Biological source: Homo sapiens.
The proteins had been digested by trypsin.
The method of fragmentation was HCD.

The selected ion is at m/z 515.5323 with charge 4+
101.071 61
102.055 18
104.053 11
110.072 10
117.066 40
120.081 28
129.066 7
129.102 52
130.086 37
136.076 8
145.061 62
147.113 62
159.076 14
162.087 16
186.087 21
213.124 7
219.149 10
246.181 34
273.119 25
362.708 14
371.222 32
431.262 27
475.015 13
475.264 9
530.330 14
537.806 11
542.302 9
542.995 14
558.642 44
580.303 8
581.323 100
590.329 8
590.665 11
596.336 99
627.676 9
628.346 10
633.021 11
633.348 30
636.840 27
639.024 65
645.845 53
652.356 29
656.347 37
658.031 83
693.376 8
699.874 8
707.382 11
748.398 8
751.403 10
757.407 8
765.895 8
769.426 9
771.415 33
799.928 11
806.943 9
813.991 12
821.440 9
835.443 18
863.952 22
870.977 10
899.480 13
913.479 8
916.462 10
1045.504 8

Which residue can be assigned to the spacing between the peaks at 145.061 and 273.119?
A gap of 128.058 fits glutamine (Q), residue mass 128.059.

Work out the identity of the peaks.
147.11 y(1), 246.18 y(2), 431.26 y(4), 530.33 y(5), 748.40 y(7), 537.81 y(10)^2, 581.32 y(11)^2, 645.85 y(12)^2, 558.64 y(15)^3, 596.34 y(16)^3, 639.02 y(17)^3, 658.03 y(18)^3, 145.06 b(2), 273.12 b(3), 542.30 b(5), 656.35 b(6), 769.43 b(7), 699.87 b(13)^2, 129.10 y(1)-18, 130.09 y(1)-17, 636.84 y(12)-18^2, 693.38 y(13)-18^2, 117.07 a(2), 159.08 int SA, 186.09 int GQ, 101.07 Q immonium, 102.06 E immonium, 104.05 M immonium

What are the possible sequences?
SGQIRNLESARVSMVGQVK
Assignment confidence: 99%

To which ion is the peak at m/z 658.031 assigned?
The ion y(18)^3 accounts for m/z 658.031: the last 18 residues (GQIRNLESARVSMVGQVK), charge 3+.

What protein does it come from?
Protein phosphatase methylesterase 1 (PPME1, Q9Y570), residues 218 to 236.